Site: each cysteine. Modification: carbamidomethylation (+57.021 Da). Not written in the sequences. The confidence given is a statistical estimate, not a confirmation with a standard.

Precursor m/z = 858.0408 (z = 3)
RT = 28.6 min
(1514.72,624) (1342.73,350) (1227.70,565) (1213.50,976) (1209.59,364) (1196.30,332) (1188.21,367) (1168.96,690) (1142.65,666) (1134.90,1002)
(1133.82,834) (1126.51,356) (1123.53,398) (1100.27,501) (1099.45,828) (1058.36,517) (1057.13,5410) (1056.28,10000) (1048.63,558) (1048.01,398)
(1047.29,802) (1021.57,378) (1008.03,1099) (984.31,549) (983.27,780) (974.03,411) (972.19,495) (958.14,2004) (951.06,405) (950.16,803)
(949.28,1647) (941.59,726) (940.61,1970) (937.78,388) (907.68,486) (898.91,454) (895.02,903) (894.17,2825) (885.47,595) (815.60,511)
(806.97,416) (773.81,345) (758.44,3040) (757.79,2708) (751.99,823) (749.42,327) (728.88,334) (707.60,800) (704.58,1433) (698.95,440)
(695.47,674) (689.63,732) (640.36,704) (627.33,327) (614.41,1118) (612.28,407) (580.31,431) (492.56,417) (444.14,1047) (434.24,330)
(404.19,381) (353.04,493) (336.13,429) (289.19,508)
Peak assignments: 289.19 (y3); 404.19 (y4); 695.47 (y6); 1099.45 (y9); 1227.70 (y10); 614.41 (y10 2+); 707.60 (y11 2+); 1514.72 (y12); 894.17 (y15 2+); 958.14 (y16 2+); 1056.28 (y18 2+); 704.58 (y18 3+); 580.31 (b11 2+); 1209.59 (y10-H2O); 1047.29 (y18-H2O 2+); 444.14 (b4-H2O); 757.79 (y12 2+ or y19 3+); 949.28 (y16-H2O 2+ or y16-NH3 2+); 1133.82 (b19-H2O 2+ or b19-NH3 2+); 1100.27 (y9 iso1)
Leading candidate: EGDCPVQSGKTWQDCEYKDAAK - 99%
Formula: C107H162N30O40S2
Theoretical neutral mass: 2571.1006 Da
Error: -0.0 ppm
Intensity explained: 48%
Bonds covered: 10 of 21
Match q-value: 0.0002
Protein: Kininogen-1 (KNG1, P01042)
Position in protein: 80-101
Measured neutral mass: 2571.101 Da
Order not fixed by the main ion series: E1-C4, P5-V6, S8-K10, D14-E16, Y17-K18, A20-K22

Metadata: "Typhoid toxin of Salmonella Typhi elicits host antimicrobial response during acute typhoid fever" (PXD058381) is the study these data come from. Species of origin: Homo sapiens. The digestion used trypsin. Data were collected with CID fragmentation on LTQ Orbitrap Elite. MS2 resolution: low (0.5 m/z tolerance).